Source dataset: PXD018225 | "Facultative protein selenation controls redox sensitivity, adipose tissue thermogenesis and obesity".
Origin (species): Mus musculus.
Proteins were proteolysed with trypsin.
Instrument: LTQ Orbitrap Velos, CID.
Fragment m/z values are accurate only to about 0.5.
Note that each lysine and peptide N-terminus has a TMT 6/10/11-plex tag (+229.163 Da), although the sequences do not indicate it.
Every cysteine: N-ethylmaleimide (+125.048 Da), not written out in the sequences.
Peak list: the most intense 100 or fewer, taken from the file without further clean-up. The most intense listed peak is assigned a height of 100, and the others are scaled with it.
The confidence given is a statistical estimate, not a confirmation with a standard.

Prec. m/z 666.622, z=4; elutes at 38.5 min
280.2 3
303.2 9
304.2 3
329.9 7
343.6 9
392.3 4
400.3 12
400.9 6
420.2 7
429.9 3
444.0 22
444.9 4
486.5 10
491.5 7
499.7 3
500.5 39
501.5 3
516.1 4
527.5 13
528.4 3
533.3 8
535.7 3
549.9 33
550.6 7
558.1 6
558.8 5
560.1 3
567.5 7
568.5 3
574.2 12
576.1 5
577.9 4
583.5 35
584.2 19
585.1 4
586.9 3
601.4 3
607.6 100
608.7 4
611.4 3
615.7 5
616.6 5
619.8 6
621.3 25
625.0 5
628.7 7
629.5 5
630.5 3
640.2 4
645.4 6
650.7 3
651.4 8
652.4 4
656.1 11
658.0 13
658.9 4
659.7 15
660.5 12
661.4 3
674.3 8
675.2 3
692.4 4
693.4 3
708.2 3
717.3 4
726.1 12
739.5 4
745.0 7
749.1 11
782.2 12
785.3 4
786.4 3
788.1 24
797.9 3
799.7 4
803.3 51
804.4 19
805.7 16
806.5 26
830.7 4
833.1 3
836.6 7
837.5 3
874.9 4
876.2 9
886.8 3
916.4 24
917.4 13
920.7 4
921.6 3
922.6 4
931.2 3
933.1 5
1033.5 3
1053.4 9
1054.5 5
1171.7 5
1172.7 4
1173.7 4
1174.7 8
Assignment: KVLSLVDDPANHIENQEQR
Chance of being right: 0.99
Modified residues: only the fixed ones | Chemical formula: C109[13C]8H193N31[15N]2O37 | Calculated monoisotopic mass: 2662.4444 Da | Intensity explained: 54% | Backbone bonds with an ion: 12 of 18 | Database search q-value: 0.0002 | Protein: Large ribosomal subunit protein mL37 (Mrpl37, Q921S7) | Protein's organism: Mus musculus | Residues whose order the peaks leave open: K1-V2, D8-A10, N15-E17, Q18-R19
What each peak is: 303.2 [y2] | 343.6 [b2++] | 400.3 [b3++] | 444.0 [b4++] | 500.5 [b5++] | 527.5 [y8++] | 549.9 [b6++] | 583.5 [b12+++] | 584.2 [y9++] | 607.6 [b7++] | 621.3 [b13+++] | 674.3 [y5] | 675.2 [y5 isotope] | 726.1 [y12++] | 749.1 [b10++] | 788.1 [b17+++] | 799.7 [b3] | 803.3 [y6] | 804.4 [y6 isotope] | 886.8 [b4] | 916.4 [y7] | 917.4 [y7 isotope] | 1053.4 [y8] | 1054.5 [y8 isotope]